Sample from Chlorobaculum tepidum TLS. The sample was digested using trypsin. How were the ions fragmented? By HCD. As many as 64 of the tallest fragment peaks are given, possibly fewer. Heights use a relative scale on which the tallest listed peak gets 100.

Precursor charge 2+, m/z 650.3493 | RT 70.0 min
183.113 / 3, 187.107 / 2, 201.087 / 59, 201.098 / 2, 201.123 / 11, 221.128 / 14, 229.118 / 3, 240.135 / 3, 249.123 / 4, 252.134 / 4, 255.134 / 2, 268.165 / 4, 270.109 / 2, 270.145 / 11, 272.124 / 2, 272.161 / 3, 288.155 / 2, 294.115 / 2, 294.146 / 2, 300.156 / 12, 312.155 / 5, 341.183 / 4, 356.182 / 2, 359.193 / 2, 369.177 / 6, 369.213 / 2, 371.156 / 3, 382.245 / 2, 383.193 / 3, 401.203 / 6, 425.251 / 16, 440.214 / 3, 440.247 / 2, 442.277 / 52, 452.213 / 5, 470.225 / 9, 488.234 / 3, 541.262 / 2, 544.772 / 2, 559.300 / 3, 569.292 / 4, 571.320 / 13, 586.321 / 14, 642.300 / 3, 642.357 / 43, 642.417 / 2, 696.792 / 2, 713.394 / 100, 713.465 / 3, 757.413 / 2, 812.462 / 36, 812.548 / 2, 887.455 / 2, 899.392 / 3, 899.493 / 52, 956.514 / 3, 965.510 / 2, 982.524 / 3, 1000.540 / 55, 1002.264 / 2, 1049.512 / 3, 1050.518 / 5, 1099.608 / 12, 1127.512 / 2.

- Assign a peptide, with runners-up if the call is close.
  AEVTSVAAEPAVR
Probability: 0.99

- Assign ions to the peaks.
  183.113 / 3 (internal VT-H2O), 187.107 / 2 (internal SV), 201.087 / 59 (b2), 201.098 / 2 (n/a), 201.123 / 11 (internal VT), 221.128 / 14 (n/a), 229.118 / 3 (internal EV), 240.135 / 3 (n/a), 249.123 / 4 (n/a), 252.134 / 4 (n/a), 255.134 / 2 (n/a), 268.165 / 4 (internal PAV), 270.109 / 2 (n/a), 270.145 / 11 (internal VTS-H2O), 272.124 / 2 (internal AAE), 272.161 / 3 (a3), 288.155 / 2 (internal VTS), 294.115 / 2 (n/a), 294.146 / 2 (n/a), 300.156 / 12 (b3), 312.155 / 5 (n/a), 341.183 / 4 (n/a), 356.182 / 2 (n/a), 359.193 / 2 (internal TSVA), 369.177 / 6 (internal AAEP), 369.213 / 2 (n/a), 371.156 / 3 (n/a), 382.245 / 2 (n/a), 383.193 / 3 (b4-H2O), 401.203 / 6 (b4), 425.251 / 16 (y4-NH3), 440.214 / 3 (n/a), 440.247 / 2 (n/a), 442.277 / 52 (y4), 452.213 / 5 (n/a), 470.225 / 9 (b5-H2O), 488.234 / 3 (b5), 541.262 / 2 (n/a), 544.772 / 2 (n/a), 559.300 / 3 (n/a), 569.292 / 4 (b6-H2O), 571.320 / 13 (y5), 586.321 / 14 (n/a), 642.300 / 3 (n/a), 642.357 / 43 (y6), 642.417 / 2 (n/a), 696.792 / 2 (n/a), 713.394 / 100 (y7), 713.465 / 3 (n/a), 757.413 / 2 (n/a), 812.462 / 36 (y8), 812.548 / 2 (n/a), 887.455 / 2 (n/a), 899.392 / 3 (n/a), 899.493 / 52 (y9), 956.514 / 3 (n/a), 965.510 / 2 (n/a), 982.524 / 3 (y10-H2O), 1000.540 / 55 (y10), 1002.264 / 2 (n/a), 1049.512 / 3 (n/a), 1050.518 / 5 (n/a), 1099.608 / 12 (y11), 1127.512 / 2 (n/a).

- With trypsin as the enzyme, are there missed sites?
  No, none.

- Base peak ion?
  mz=713.394; ion=y7; description=the last 7 residues (AAEPAVR), charge 1+

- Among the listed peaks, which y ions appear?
  y4, y5, y6, y7, y8, y9, y10 and y11.